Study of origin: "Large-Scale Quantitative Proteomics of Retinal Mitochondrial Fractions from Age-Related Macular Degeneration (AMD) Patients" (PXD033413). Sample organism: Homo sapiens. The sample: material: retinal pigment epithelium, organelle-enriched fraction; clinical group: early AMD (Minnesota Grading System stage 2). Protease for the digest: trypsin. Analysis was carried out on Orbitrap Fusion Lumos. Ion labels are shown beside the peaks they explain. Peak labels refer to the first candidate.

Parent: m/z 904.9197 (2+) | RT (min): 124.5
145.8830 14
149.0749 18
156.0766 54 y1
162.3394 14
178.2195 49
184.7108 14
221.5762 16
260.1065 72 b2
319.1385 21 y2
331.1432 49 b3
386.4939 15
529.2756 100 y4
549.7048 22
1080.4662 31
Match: MQAADVLYDC(cam)LPLYH
Probability: 90%
Modifications: carbamidomethylation on C10 | Chemical formula: C81H121N19O24S2 | Calculated mass: 1807.8273 Da | Precursor mass error: -1.4 ppm | Explained intensity: 61% | Bond coverage: 5 of 14 | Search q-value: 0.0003 | Neutral mass: 1807.825 Da | Cleavage: one end was not made by the enzyme | Order taken from the database: M1-Q2, A4-L11, P12-L13